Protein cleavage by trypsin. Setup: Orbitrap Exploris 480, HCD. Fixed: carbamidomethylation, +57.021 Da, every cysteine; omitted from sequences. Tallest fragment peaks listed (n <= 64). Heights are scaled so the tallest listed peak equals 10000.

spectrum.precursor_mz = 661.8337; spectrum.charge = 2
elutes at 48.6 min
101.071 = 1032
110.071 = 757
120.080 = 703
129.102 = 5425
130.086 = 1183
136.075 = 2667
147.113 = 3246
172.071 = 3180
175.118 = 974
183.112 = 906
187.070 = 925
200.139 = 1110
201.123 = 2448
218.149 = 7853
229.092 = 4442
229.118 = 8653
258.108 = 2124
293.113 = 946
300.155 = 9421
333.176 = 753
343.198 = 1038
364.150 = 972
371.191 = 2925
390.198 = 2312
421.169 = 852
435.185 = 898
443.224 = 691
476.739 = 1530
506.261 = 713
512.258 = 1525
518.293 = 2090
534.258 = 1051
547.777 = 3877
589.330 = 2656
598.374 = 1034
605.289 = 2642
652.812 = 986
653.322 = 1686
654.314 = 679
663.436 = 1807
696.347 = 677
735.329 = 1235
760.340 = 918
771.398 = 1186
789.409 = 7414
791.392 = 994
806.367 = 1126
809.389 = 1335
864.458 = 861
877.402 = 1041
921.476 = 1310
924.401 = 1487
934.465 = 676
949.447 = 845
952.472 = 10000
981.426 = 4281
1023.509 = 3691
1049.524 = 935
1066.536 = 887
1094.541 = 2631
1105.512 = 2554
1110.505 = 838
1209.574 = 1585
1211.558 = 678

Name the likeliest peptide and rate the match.
LDAAYEAAKGDAK
Probability correct: 0.99

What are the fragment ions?
129.10 = y1-H2O; 130.09 = y1-NH3; 136.08 = imm. Y; 147.11 = y1; 187.07 = int. DA; 200.14 = y2-H2O; 201.12 = a2; 218.15 = y2; 229.12 = b2; 258.11 = int. DAA; 293.11 = int. YE; 300.16 = b3; 333.18 = y3; 343.20 = a4; 364.15 = int. AYE; 371.19 = b4; 390.20 = y4; 421.17 = int. DAAY; 435.19 = int. AAYE; 476.74 = y9²⁺; 506.26 = a5; 512.26 = y10²⁺; 518.29 = y5; 534.26 = b5; 547.78 = y11²⁺; 589.33 = y6; 605.29 = y12²⁺; 653.32 = parent-NH3²⁺; 771.40 = y8-H2O; 789.41 = y8; 934.47 = y9-H2O; 952.47 = y9; 1023.51 = y10; 1094.54 = y11; 1105.51 = b11; 1209.57 = y12

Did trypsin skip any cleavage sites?
1; cleavage was missed after K9.

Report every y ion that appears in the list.
y1, y2, y3, y4, y5, y6, y8, y9, y10, y11 and y12.

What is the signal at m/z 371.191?
For m/z 371.191, the assignment is b4: the first 4 residues (LDAA), charge 1+.

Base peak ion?
m/z 952.472 corresponds to y9, i.e. the last 9 residues (YEAAKGDAK), charge 1+.